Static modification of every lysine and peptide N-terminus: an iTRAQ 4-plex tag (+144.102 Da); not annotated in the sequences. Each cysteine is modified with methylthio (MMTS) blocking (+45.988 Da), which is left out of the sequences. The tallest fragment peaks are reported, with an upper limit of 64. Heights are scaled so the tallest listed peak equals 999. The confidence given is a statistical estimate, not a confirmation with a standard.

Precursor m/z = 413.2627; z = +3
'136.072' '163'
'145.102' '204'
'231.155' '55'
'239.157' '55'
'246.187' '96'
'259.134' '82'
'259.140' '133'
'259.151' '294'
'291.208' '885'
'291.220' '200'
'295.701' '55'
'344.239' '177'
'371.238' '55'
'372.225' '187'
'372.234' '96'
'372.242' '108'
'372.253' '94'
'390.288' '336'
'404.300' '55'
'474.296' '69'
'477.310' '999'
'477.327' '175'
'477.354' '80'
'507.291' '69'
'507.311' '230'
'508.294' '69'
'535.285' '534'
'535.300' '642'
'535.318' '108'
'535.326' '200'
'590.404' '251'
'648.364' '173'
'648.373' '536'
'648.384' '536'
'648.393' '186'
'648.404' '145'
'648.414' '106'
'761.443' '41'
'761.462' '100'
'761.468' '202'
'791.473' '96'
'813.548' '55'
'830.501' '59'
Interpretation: NLYIISVK (firm, 99%)
Elemental formula: C53[13C]6H100N12[15N]2O14
Theoretical neutral mass: 1236.7685 Da
Precursor error: -1.8 ppm
Bonds covered: 7 of 7
Measured neutral mass: 1236.766 Da
Residues the ladder does not order: none
Interpreted peaks: 291.220 y1 | 390.288 y2 | 477.310 y3 | 239.157 y3²⁺ | 590.404 y4 | 295.701 y4²⁺ | 259.151 b1 | 372.234 b2 | 535.300 b3 | 648.384 b4 | 761.468 b5 | 830.501 b6-H2O | 231.155 a1 | 344.239 a2 | 507.311 a3

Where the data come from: The sample is from Arabidopsis thaliana. Conditions of this sample: material: root; fraction: SCX fraction 48. Proteolysis was carried out with trypsin. The measurements were made on TripleTOF 5600.